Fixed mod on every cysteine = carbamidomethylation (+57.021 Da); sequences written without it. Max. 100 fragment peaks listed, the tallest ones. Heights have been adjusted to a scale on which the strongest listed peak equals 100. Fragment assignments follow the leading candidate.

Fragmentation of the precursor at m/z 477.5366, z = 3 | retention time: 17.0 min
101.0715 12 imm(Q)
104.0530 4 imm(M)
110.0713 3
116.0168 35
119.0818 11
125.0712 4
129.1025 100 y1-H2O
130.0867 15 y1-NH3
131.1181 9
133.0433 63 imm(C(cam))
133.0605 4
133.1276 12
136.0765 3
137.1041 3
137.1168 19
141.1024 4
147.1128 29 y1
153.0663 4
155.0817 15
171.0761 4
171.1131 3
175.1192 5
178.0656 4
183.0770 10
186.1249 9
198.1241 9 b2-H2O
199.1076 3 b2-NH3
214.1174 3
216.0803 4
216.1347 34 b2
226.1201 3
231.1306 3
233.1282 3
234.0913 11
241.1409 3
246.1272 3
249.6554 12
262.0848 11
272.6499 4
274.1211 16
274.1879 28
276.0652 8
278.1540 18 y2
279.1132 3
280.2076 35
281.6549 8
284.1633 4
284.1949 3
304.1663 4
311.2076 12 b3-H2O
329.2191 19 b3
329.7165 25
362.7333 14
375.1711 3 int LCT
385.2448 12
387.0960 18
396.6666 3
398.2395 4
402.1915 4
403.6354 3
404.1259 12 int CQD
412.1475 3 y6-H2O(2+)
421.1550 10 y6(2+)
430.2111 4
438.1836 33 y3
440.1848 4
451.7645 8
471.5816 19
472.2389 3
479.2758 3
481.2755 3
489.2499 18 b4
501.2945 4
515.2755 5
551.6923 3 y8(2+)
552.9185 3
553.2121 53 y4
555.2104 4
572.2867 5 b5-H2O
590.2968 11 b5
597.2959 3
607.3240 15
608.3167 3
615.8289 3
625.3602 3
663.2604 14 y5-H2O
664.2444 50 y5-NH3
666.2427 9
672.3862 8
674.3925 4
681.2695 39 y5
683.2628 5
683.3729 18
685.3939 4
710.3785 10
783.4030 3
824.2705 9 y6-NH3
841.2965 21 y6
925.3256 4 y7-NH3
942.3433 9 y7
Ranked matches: {"SKLCTCQDCMK": "99%"}
Calculated mass: 1429.5822 Da; Error: +4.0 ppm; Cleavages seen: 9 of 10; Protein match: Putative E3 ubiquitin-protein ligase UBR7 (UBR7, Q8N806); Position in protein: 311-321; Species: Homo sapiens

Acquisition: The origin of the sample is Homo sapiens. Sample details: extract: whole proteome; method: triplex SILAC (light/medium/heavy), basic reversed-phase fractionation, Q Exactive; silac mix: light DMSO, medium lenalidomide 1 uM, heavy lenalidomide 10 uM; fraction: 11. enzyme=trypsin. These are HCD spectra.